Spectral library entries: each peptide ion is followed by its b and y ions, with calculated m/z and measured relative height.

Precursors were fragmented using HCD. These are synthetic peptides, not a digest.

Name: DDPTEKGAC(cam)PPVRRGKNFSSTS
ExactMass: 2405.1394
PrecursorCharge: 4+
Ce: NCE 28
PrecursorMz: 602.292
#1 106.05/774 y(1)
#2 207.10/258 y(2)
#3 231.06/290 b(2)
#4 574.29/97 y(16)+++
#5 616.99/65 y(17)+++
#6 660.00/65 y(18)+++
#7 676.00/65 b(18)+++
#8 693.68/97 y(19)+++
#9 705.01/97 b(19)+++
#10 716.89/65 y(13)++
#11 726.04/742 y(20)+++
#12 734.02/484 b(20)+++
#13 767.71/1000 b(21)+++
END

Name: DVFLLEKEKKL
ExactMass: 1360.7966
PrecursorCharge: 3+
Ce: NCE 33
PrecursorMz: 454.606
#1 132.10/242 y(1)
#2 215.10/333 b(2)
#3 260.20/273 y(2)
#4 323.22/61 y(5)++
#5 362.17/30 b(3)
#6 387.74/91 y(6)++
#7 388.29/121 y(3)
#8 444.28/576 y(7)++
#9 500.82/485 y(8)++
#10 517.33/91 y(4)
#11 574.36/1000 y(9)++
#12 645.43/151 y(5)
#13 774.47/212 y(6)
#14 887.56/333 y(7)
#15 1000.64/30 y(8)
END

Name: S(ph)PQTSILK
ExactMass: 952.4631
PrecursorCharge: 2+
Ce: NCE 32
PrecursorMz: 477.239
#1 147.11/540 y(1)
#2 260.20/300 y(2)
#3 265.06/10 b(2)
#4 345.21/20 y(6)++
#5 373.28/60 y(3)
#6 393.12/20 b(3)
#7 393.74/1000 y(7)++
#8 460.31/160 y(4)
#9 561.36/860 y(5)
#10 689.42/330 y(6)
#11 786.47/250 y(7)
END

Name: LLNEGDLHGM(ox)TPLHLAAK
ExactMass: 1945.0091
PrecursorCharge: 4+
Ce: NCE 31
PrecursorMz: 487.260
#1 147.11/430 y(1)
#2 218.15/270 y(2)
#3 227.18/580 b(2)
#4 270.17/100 y(5)++
#5 289.19/330 y(3)
#6 341.22/90 b(3)
#7 375.24/280 y(7)++
#8 397.88/170 y(11)+++
#9 402.27/290 y(4)
#10 435.58/130 y(12)+++
#11 492.93/260 y(14)+++
#12 527.79/350 y(10)++
#13 573.95/90 y(16)+++
#14 596.32/580 y(11)++
#15 652.41/130 y(6)
#16 652.86/390 y(12)++
#17 710.37/90 y(13)++
#18 738.89/1000 y(14)++
#19 749.47/510 y(7)
#20 803.41/510 y(15)++
#21 850.51/100 y(8)
#22 860.43/240 y(16)++
#23 1054.57/320 y(10)
END

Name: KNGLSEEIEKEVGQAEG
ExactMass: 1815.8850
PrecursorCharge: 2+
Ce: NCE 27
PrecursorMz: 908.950
#1 243.15/105 b(2)
#2 276.12/105 y(3)
#3 404.18/53 y(4)
#4 413.25/53 b(4)
#5 461.20/158 y(5)
#6 560.27/158 y(6)
#7 629.33/211 b(6)
#8 689.31/53 y(7)
#9 758.37/211 b(7)
#10 771.39/316 b(14)++
#11 806.91/474 b(15)++
#12 817.41/211 y(8)
#13 871.45/1000 b(8)
#14 946.45/158 y(9)
#15 1000.49/263 b(9)
#16 1059.53/105 y(10)
#17 1128.59/105 b(10)
#18 1257.63/105 b(11)
#19 1317.62/53 y(12)
#20 1356.70/211 b(12)
END